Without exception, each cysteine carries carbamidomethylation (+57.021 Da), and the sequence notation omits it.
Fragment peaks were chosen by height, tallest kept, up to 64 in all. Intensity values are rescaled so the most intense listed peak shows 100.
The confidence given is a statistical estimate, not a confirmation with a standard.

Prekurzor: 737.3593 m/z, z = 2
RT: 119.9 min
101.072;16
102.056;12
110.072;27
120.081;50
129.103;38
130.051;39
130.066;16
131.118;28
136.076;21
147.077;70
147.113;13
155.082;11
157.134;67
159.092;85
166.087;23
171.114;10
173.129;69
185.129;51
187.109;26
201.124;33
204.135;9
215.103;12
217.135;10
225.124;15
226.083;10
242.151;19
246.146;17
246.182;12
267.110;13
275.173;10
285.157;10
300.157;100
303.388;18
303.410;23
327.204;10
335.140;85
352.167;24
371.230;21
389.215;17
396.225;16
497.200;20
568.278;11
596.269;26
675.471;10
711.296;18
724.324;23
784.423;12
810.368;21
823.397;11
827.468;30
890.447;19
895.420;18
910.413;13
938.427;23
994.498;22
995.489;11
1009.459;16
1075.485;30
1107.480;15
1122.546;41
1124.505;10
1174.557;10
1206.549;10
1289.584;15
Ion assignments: y_1 = 166.087 | y_2 = 352.167 | y_8 = 1075.485 | y_9 = 1174.557 | y_10 = 1289.584 | b_2 = 185.129 | b_3 = 300.157 | b_8 = 895.420 | b_10 = 1122.546 | a_2 = 157.134 | internal TEEH = 497.200 | immonium Q = 101.072 | immonium E = 102.056 | immonium H = 110.072 | immonium F = 120.081 | immonium W = 159.092
Peptide call: LADVTEEHVQWF
Chance of being right: 99%
Also possible: none close
Modifications: none
Elemental formula: C68H96N16O21
Monoisotopic mass: 1472.6936 Da
Precursor mass error: +7.1 ppm
Matched intensity: 37%
Backbone bonds with an ion: 6 of 11
From protein: 3-hydroxyisobutyryl-CoA hydrolase, mitochondrial (Hibch, Q86BP1)
Position in protein: 363-374
Species: Drosophila melanogaster
Stretches of unproven order: L1-A2, T5-H8, V9-Q10

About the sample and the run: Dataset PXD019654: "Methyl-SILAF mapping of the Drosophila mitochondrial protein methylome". Sample origin: Drosophila melanogaster. Protease for the digest: trypsin. Fragmentation | HCD.